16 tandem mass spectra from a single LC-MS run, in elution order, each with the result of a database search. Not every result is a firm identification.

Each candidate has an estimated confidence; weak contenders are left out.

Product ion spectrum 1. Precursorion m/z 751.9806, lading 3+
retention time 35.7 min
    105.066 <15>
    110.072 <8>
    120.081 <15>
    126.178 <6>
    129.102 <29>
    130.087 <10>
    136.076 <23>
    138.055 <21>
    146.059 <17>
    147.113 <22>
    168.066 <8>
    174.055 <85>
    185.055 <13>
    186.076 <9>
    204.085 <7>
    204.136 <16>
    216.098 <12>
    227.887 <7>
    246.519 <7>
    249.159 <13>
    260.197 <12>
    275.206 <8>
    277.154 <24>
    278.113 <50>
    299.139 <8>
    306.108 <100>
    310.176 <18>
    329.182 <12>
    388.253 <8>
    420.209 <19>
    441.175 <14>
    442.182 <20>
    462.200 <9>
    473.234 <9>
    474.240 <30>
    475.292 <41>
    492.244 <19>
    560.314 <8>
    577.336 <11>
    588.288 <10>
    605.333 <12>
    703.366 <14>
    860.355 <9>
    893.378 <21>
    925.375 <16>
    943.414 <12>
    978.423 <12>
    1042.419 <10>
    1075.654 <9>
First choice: SW[Dioxidation]VGFSGGQHHTVC[Carbamidomethyl]M[Oxidation]DSEGK
Confidence: low
Identified fragments:
147.11: y1
204.14: y2
420.21: y4
1042.42: y9
925.38: y17(2+)
306.11: b2
462.20: b4
860.36: b15(2+)
129.10: y1-H2O
130.09: y1-NH3
978.42: y9-CH4SO
278.11: a2
110.07: imm H
120.08: imm F

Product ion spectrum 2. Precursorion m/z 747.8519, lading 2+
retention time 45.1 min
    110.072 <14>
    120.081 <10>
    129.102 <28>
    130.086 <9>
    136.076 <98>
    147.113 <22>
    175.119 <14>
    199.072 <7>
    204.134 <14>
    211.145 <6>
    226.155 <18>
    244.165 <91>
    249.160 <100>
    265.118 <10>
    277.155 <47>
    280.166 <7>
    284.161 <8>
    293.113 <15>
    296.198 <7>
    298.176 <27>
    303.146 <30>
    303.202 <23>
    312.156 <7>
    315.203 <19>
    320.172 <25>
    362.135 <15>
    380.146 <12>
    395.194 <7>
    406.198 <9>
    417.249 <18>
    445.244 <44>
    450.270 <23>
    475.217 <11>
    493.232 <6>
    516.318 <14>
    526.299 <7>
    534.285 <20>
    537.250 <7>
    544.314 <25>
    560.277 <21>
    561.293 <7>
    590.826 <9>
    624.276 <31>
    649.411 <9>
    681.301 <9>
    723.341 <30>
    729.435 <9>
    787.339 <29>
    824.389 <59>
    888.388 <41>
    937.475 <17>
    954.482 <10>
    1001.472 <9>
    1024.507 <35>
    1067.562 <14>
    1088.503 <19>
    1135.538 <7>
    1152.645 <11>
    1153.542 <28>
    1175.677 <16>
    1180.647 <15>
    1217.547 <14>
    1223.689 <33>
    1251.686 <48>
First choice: LYESLTYSQM[Oxidation]SR isolated at M+1
Confidence: very high
PTMs: oxidation on M10; Calculated mass: 1492.6868 Da; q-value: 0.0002; Protein: Chromodomain-helicase-DNA-binding protein 6 (CHD6, Q8TD26); Position in protein: 1639-1650
Identified fragments:
175.12: y1
537.25: y4
624.28: y5
787.34: y6
888.39: y7
1001.47: y8
1088.50: y9
1217.55: y10
277.16: b2
406.20: b3
493.23: b4
560.28: y5-CH4SO
723.34: y6-CH4SO
824.39: y7-CH4SO
937.48: y8-CH4SO
1024.51: y9-CH4SO
1153.54: y10-CH4SO
475.22: b4-H2O
249.16: a2
362.14: int(YES-H2O)
380.15: int(YES)
136.08: imm Y

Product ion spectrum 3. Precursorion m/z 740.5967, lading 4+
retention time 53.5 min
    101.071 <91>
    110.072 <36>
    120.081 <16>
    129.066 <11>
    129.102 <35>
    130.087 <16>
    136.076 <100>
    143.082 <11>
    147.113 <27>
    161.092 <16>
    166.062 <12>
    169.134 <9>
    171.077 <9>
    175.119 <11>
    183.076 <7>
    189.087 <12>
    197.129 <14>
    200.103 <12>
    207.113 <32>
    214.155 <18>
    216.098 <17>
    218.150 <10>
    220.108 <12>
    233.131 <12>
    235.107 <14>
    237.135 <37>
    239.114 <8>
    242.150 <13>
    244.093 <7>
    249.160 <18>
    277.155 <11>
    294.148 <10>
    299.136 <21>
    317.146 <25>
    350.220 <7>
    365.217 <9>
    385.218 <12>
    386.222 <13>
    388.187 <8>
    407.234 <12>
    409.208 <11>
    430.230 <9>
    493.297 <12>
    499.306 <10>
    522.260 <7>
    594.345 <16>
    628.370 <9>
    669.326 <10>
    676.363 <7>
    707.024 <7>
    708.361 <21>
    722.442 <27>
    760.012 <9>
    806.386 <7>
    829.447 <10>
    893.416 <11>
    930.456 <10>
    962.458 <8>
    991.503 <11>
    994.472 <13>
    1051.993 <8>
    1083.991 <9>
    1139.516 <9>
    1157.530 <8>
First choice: TSQIYAQDENATHTQLYTSHFDLM[Oxidation]K isolated at M+1
Confidence: very high
PTMs: oxidation on M24; Calculated mass: 2957.3502 Da; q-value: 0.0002; Protein: E1A-binding protein p400 (EP400, Q96L91); Position in protein: 2445-2469
Identified fragments:
147.11: y1
294.15: y2
407.23: y3
522.26: y4
669.33: y5
806.39: y6
893.42: y7
994.47: y8
1157.53: y9
1083.99: y18(2+)
189.09: b2
317.15: b3
430.23: b4
129.10: y1-H2O
130.09: y1-NH3
1139.52: y9-H2O
1051.99: y18-CH4SO(2+)
171.08: b2-H2O
299.14: b3-H2O
161.09: a2
101.07: imm Q
110.07: imm H
120.08: imm F
136.08: imm Y

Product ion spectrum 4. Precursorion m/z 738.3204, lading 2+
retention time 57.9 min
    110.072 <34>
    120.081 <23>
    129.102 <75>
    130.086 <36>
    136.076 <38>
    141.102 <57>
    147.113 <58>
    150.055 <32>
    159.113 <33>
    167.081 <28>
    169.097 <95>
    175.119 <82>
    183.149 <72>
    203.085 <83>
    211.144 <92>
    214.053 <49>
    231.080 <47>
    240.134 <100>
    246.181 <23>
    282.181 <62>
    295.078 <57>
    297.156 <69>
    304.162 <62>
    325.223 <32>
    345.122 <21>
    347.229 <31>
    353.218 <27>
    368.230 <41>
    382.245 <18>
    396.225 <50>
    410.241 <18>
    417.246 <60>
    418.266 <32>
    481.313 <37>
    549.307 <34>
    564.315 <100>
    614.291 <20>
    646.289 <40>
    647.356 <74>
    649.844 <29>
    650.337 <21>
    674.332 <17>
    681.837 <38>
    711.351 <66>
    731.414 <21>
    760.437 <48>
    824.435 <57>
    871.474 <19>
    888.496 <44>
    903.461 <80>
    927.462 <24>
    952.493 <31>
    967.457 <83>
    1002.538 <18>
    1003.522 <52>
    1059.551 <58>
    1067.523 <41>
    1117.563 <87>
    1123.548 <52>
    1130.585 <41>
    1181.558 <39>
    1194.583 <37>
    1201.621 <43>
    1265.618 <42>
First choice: M[Dioxidation]MNDQLM[Oxidation]FLER
Confidence: low
Could also be: MM[Dioxidation]NDQLM[Oxidation]FLER (low)
Identified fragments (first sequence):
175.12: y1
304.16: y2
417.25: y3
564.32: y4
711.35: y5
824.44: y6
952.49: y7
1067.52: y8
1181.56: y9
295.08: b2
647.36: y5-CH4SO
760.44: y6-CH4SO
888.50: y7-CH4SO
1003.52: y8-CH4SO
1117.56: y9-CH4SO
120.08: imm F

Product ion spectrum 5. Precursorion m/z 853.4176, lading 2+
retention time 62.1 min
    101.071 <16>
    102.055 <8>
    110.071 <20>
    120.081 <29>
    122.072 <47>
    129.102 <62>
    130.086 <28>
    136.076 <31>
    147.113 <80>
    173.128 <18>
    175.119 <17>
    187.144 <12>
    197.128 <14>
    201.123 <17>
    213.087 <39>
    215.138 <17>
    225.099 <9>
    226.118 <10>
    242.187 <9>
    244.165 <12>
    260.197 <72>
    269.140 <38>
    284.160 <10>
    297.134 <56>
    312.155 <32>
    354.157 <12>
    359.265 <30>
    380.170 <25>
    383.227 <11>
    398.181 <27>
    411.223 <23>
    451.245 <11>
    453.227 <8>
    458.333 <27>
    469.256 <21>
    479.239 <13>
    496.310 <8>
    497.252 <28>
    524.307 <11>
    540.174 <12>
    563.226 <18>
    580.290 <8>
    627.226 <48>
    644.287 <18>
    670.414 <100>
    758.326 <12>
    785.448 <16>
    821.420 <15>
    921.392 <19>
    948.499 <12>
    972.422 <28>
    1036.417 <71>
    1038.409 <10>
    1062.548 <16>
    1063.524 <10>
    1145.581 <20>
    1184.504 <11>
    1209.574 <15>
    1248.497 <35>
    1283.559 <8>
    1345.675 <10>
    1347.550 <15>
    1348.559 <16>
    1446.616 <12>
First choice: HFT[Formyl]VMNYDPDVVLK
Confidence: very low
Could also be: [Formyl]-HFTVMNYDPDVVLK (very low)
Identified fragments (first sequence):
147.11: y1
260.20: y2
359.27: y3
458.33: y4
670.41: y6
785.45: y7
948.50: y8
1062.55: y9
644.29: b5
758.33: b6
921.39: b7
1036.42: b8
1248.50: b10
1347.55: b11
129.10: y1-H2O
130.09: y1-NH3
242.19: y2-H2O
213.09: int(DP)
312.16: int(PDV)
411.22: int(PDVV)
524.31: int(PDVVL)
110.07: imm H
120.08: imm F
136.08: imm Y
1348.56: b11 13C

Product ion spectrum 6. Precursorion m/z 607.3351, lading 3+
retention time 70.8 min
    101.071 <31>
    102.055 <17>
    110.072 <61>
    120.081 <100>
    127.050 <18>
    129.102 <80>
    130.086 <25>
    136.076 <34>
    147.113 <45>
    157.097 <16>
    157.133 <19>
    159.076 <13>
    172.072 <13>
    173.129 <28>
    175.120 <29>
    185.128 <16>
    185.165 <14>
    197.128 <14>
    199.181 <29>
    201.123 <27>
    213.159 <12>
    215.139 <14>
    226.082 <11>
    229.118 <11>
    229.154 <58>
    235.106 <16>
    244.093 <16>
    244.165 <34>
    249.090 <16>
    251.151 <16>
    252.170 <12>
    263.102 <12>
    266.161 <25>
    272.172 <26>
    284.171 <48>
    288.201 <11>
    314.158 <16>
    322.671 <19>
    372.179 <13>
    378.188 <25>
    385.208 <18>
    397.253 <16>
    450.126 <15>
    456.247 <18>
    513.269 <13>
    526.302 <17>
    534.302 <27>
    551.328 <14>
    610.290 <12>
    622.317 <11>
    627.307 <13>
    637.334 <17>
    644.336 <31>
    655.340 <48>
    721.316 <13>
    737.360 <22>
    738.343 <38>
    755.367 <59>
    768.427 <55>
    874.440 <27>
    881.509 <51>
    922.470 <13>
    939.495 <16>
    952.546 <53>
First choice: [Formyl]-KLDAGNQLALIEELHK
Confidence: high
PTMs: formylation on the N-terminus; Calculated mass: 1818.9840 Da; Error: -0.3 ppm; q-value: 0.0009; Protein: Stalled ribosome sensor GCN1 (GCN1, Q92616); Position in protein: 2222-2237
Identified fragments:
147.11: y1
284.17: y2
397.25: y3
526.30: y4
655.34: y5
768.43: y6
881.51: y7
952.55: y8
157.10: b1
385.21: b3
456.25: b4
513.27: b5
627.31: b6
314.16: b6(2+)
755.37: b7
378.19: b7(2+)
939.50: b9
130.09: y1-NH3
266.16: y2-H2O
637.33: y5-H2O
252.17: b2-H2O
737.36: b7-H2O
738.34: b7-NH3
922.47: b9-NH3
129.10: a1
157.13: int(LA-CO)
172.07: int(GN)
185.13: int(LA)
201.12: int(LD-CO)
229.12: int(LD)
244.09: int(DAG)
251.15: int(LH)
372.18: int(IEE)
101.07: imm Q
102.06: imm E
110.07: imm H

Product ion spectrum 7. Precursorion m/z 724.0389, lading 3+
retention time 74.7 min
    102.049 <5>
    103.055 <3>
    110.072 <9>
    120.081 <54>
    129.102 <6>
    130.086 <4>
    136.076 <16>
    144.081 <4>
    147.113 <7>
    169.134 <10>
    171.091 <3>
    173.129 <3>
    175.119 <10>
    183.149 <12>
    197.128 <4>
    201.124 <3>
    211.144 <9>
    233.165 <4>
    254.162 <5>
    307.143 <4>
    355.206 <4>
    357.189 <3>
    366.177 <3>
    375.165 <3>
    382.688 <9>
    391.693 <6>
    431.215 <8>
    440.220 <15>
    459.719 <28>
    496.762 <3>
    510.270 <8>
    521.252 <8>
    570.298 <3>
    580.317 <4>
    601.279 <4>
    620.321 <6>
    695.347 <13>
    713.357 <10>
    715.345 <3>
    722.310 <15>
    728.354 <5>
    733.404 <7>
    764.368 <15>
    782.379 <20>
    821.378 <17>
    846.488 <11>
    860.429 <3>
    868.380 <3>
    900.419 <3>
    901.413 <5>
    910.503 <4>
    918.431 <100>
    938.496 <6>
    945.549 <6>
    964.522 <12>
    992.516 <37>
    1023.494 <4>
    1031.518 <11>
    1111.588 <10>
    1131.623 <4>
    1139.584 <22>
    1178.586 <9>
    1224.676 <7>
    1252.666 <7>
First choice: RPTPQDSPIFLPVDD[Dehydrated]TSFR
Confidence: low
Could also be: RPTPQDSPIFLPVD[Dehydrated]DTSFR (low)
Protein: Fatty acid synthase (FASN, P49327); Position in protein: 1405-1423
Identified fragments (first sequence):
175.12: y1
510.27: y4
722.31: y6
821.38: y7
918.43: y8
459.72: y8(2+)
1031.52: y9
1178.59: y10
254.16: b2
355.21: b3
580.32: b5
695.35: b6
782.38: b7
391.69: b7(2+)
440.22: b8(2+)
992.52: b9
496.76: b9(2+)
1139.58: b10
570.30: b10(2+)
1252.67: b11
900.42: y8-H2O
901.41: y8-NH3
764.37: b7-H2O
382.69: b7-H2O(2+)
431.22: b8-H2O(2+)
964.52: a9
1111.59: a10
1224.68: a11
169.13: int(PV-CO)
183.15: int(PI-CO)
197.13: int(PV)
211.14: int(PI)
120.08: imm F

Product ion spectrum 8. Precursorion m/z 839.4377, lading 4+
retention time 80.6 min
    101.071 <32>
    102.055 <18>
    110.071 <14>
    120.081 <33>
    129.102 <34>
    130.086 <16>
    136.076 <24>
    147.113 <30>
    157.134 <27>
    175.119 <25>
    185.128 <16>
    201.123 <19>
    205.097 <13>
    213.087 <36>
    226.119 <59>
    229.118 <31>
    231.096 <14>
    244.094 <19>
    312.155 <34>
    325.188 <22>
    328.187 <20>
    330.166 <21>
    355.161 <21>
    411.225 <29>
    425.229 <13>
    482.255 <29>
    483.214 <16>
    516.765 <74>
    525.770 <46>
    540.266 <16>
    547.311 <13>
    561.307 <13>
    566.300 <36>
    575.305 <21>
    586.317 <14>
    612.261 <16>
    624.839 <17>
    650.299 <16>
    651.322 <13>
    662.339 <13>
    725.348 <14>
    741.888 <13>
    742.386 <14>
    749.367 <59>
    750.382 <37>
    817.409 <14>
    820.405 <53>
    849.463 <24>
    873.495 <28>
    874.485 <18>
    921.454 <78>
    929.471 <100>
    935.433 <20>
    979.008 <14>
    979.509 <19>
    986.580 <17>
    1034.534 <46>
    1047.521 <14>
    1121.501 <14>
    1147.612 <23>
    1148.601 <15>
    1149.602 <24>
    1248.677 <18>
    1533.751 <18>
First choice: LRHEDVVNSVVFSPQEQELLLTASDDATIK isolated at M+1
Confidence: very high
PTMs: none; Calculated mass: 3352.7151 Da; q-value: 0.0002; Protein: F-box/WD repeat-containing protein 5 (FBXW5, Q969U6); Position in protein: 507-536
Identified fragments:
147.11: y1
547.31: y5
662.34: y6
749.37: y7
820.41: y8
921.45: y9
1034.53: y10
1147.61: y11
651.32: b5
750.38: b6
849.46: b7
425.23: b7(2+)
482.26: b8(2+)
525.77: b9(2+)
1149.60: b10
575.31: b10(2+)
1248.68: b11
624.84: b11(2+)
741.89: b13(2+)
1047.52: b18(2+)
129.10: y1-H2O
130.09: y1-NH3
1533.75: y28-H2O(2+)
516.77: b9-H2O(2+)
566.30: b10-H2O(2+)
226.12: int(PQ)
355.16: int(PQE)
612.26: int(PQEQE)
725.35: int(PQEQEL)
101.07: imm Q
102.06: imm E
110.07: imm H
120.08: imm F
742.39: b13(2+) 13C

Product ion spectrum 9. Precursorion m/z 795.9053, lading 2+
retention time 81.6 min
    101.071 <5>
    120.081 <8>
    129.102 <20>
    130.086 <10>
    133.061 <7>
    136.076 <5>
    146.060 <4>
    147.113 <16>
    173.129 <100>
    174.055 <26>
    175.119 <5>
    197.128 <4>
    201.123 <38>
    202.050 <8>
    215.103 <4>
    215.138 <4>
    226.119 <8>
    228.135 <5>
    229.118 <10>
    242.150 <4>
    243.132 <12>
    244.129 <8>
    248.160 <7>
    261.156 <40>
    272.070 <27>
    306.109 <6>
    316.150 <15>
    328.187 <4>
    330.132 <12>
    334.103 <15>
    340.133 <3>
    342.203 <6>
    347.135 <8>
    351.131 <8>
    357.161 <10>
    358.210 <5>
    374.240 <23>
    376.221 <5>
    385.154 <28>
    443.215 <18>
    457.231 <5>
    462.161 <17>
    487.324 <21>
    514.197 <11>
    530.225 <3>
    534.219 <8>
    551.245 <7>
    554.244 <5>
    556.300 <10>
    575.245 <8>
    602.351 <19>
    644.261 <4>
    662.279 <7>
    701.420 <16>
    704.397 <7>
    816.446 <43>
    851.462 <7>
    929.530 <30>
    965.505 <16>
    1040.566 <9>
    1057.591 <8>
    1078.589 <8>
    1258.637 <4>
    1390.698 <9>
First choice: SLDW[Dioxidation]QIDVDLLNK
Confidence: high
PTMs: dioxidation on W4; Calculated mass: 1589.7937 Da; Error: +1.5 ppm; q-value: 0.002; Protein: 26S proteasome non-ATPase regulatory subunit 6 (PSMD6, Q15008); Position in protein: 60-72
Identified fragments:
147.11: y1
261.16: y2
374.24: y3
487.32: y4
602.35: y5
701.42: y6
816.45: y7
929.53: y8
1057.59: y9
201.12: b2
316.15: b3
534.22: b4
662.28: b5
129.10: y1-H2O
130.09: y1-NH3
244.13: y2-NH3
1040.57: y9-NH3
1258.64: y10-NH3
644.26: b5-H2O
173.13: a2
215.10: int(DV)
228.14: int(LN)
229.12: int(LD)
242.15: int(QI)
306.11: int(DW[Dioxidation]-CO)
328.19: int(IDV)
330.13: int(DVD)
334.10: int(DW[Dioxidation])
342.20: int(DLL)
347.14: int(W[Dioxidation]Q)
443.22: int(IDVD)
462.16: int(DW[Dioxidation]Q)
575.25: int(LDW[Dioxidation]Q)
101.07: imm Q

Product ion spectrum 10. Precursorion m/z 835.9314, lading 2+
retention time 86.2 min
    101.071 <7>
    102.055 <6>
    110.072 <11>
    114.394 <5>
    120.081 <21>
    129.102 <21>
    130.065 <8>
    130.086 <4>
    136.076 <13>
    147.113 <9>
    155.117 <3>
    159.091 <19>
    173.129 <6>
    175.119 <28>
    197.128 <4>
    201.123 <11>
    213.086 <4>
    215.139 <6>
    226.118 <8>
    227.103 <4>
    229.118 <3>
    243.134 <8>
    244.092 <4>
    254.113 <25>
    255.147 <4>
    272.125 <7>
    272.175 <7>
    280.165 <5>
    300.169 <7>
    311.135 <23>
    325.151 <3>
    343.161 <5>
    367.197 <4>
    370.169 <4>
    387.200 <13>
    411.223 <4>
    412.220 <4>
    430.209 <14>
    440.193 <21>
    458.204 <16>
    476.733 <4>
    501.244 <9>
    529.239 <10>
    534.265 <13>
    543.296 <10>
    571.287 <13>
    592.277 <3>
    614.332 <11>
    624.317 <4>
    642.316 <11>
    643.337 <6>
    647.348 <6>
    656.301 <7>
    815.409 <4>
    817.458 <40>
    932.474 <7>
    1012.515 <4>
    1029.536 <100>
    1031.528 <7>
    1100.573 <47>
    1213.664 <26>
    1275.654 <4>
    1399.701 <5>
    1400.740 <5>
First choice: [Formyl]-DKWLAPDGLIFPDR
Confidence: moderate
Could also be: DK[Formyl]WLAPDGLIFPDR (very low)
Protein: Protein arginine N-methyltransferase 1 (PRMT1, Q99873); Position in protein: 182-195
Identified fragments (first sequence):
175.12: y1
387.20: y3
534.27: y4
647.35: y5
817.46: y7
932.47: y8
1029.54: y9
1100.57: y10
1213.66: y11
272.13: b2
458.20: b3
571.29: b4
642.32: b5
370.17: y3-NH3
1012.52: y9-NH3
254.11: b2-H2O
440.19: b3-H2O
624.32: b5-H2O
430.21: a3
543.30: a4
614.33: a5
213.09: int(PD)
272.18: int(WL-CO)
300.17: int(WL)
120.08: imm F
159.09: imm W

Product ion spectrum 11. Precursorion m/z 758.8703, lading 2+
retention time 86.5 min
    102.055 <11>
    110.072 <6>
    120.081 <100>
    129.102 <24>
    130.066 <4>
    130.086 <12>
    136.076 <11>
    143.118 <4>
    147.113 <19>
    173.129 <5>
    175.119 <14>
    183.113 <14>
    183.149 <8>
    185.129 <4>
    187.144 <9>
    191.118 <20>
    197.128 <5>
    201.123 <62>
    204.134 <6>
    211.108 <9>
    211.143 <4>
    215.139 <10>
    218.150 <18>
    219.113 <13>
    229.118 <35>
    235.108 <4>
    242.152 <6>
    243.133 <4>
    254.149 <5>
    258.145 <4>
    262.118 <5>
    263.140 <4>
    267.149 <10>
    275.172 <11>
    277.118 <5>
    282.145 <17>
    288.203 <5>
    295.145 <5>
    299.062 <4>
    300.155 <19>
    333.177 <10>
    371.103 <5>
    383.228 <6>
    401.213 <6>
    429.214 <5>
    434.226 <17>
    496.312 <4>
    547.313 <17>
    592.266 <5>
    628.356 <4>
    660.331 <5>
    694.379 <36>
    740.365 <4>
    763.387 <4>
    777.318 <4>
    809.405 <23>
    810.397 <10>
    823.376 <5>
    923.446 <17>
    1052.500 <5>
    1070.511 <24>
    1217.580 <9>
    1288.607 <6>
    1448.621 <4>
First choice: EVAFFNN[Deamidated]FLTDAK
Confidence: very high
PTMs: deamidation on N7; Calculated mass: 1515.7246 Da; Error: +1.0 ppm; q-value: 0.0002; Protein: Serrate RNA effector molecule homolog (SRRT, Q9BXP5); Position in protein: 746-758
Identified fragments:
147.11: y1
218.15: y2
333.18: y3
434.23: y4
547.31: y5
694.38: y6
809.41: y7
923.45: y8
1070.51: y9
1217.58: y10
229.12: b2
300.16: b3
129.10: y1-H2O
130.09: y1-NH3
1052.50: y9-H2O
211.11: b2-H2O
282.15: b3-H2O
429.21: b4-H2O
102.06: a1
201.12: a2
187.14: int(LT-CO)
191.12: int(AF-CO)
197.13: int(LT-H2O)
215.14: int(LT)
219.11: int(AF)
262.12: int(FN)
267.15: int(FF-CO)
295.15: int(FF)
120.08: imm F

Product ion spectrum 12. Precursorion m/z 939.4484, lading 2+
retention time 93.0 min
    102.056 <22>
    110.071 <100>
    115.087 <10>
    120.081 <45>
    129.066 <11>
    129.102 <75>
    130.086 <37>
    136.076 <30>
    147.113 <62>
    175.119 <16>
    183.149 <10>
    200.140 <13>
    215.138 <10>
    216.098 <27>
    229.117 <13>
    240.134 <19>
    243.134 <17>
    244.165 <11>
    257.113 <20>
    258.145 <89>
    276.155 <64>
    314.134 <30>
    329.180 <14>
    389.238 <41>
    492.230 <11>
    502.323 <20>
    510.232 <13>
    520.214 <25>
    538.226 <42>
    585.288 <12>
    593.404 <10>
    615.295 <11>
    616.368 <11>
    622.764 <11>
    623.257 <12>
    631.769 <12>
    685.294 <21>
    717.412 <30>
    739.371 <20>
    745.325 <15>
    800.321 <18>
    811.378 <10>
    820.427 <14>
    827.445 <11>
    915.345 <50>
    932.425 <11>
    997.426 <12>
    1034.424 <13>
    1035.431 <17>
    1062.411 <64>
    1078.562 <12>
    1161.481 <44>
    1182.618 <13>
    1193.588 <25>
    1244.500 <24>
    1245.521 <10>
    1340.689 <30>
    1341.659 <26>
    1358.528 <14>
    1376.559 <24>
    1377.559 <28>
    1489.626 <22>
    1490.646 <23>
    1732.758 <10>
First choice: [Formyl]-EVGSHFDDFVTNLIEK
Confidence: high
PTMs: formylation on the N-terminus; Calculated mass: 1876.8843 Da; Error: -1.1 ppm; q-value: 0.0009; Protein: Sterol O-acyltransferase 1 (SOAT1, P35610); Position in protein: 68-83
Identified fragments:
147.11: y1
276.16: y2
389.24: y3
502.32: y4
616.37: y5
717.41: y6
739.37: y12(2+)
257.11: b2
314.13: b3
538.23: b5
685.29: b6
800.32: b7
915.35: b8
1062.41: b9
1161.48: b10
631.77: b11(2+)
745.33: b13(2+)
129.10: y1-H2O
130.09: y1-NH3
258.15: y2-H2O
520.21: b5-H2O
622.76: b11-H2O(2+)
229.12: a2
510.23: a5
1034.42: a9
215.14: int(IE-CO)
216.10: int(TN)
243.13: int(IE)
329.18: int(TNL)
102.06: imm E
110.07: imm H
120.08: imm F
1035.43: a9 13C

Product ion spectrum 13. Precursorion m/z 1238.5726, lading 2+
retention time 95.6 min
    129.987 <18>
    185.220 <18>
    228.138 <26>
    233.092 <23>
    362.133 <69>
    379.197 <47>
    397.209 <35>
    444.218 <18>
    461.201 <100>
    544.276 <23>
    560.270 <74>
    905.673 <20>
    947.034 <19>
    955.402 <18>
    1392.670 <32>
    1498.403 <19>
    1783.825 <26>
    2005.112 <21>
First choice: [Formyl]-GFEVVYMTEPIDEYC[Carbamidomethyl]VQQLK
Confidence: low
Identified fragments:
1392.67: y11
233.09: b2
362.13: b3
461.20: b4
560.27: b5

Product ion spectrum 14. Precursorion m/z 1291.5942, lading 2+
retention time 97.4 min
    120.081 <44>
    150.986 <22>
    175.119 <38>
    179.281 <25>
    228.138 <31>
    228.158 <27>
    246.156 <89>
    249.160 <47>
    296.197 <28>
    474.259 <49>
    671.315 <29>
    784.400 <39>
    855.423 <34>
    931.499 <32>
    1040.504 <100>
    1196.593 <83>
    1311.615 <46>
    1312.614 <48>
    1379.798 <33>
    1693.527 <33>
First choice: IYDDDFFQNLDGVANALD[Dehydrated]NVDAR
Confidence: very low
Could also be: IYDDDFFQNLDGVANALDNVD[Dehydrated]AR (very low)
Identified fragments (first sequence):
175.12: y1
246.16: y2
671.32: y6
784.40: y7
855.42: y8
1040.50: y10
1196.59: y12
1311.62: y13
249.16: a2
120.08: imm F
1312.61: y13 13C

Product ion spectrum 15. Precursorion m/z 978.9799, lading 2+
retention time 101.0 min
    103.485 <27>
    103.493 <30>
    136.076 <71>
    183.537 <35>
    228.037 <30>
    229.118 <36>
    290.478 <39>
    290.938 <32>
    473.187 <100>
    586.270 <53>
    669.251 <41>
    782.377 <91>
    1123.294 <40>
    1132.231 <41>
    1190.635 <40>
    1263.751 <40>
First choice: [Formyl]-SLEDLIFESLPENASHK
Confidence: very low
Could also be: S[Formyl]LEDLIFESLPENASHK (very low)
Identified fragments (first sequence):
782.38: y7
229.12: b2
473.19: b4
586.27: b5

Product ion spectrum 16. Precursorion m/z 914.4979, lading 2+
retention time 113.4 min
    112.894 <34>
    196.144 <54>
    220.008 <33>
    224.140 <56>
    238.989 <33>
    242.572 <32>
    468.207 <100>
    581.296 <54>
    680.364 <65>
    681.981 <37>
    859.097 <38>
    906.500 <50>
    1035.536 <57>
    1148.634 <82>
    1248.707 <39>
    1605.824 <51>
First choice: QLED[Dehydrated]LVIEAVYADVLR
Confidence: very low
Could also be: QLE[Dehydrated]DLVIEAVYADVLR (very low)
Identified fragments (first sequence):
906.50: y8
1035.54: y9
1148.63: y10
468.21: b4
581.30: b5
680.36: b6
224.14: b2-H2O

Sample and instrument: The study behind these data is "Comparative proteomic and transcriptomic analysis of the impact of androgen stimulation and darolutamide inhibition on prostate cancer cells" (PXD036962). The sample analysed here came from Homo sapiens. Androgen-sensitive VCaP prostate cancer cells were stimulated with the synthetic androgen R1881 and treated with the AR antagonist darolutamide, and profiled by label-free proteomics at two time points. The study compares protein responses with transcript responses to androgen stimulation and AR inhibition. Experimental condition: strain: VCaP; material: prostate cancer cell line. Protease: trypsin. Data were collected with HCD fragmentation on Q Exactive Plus.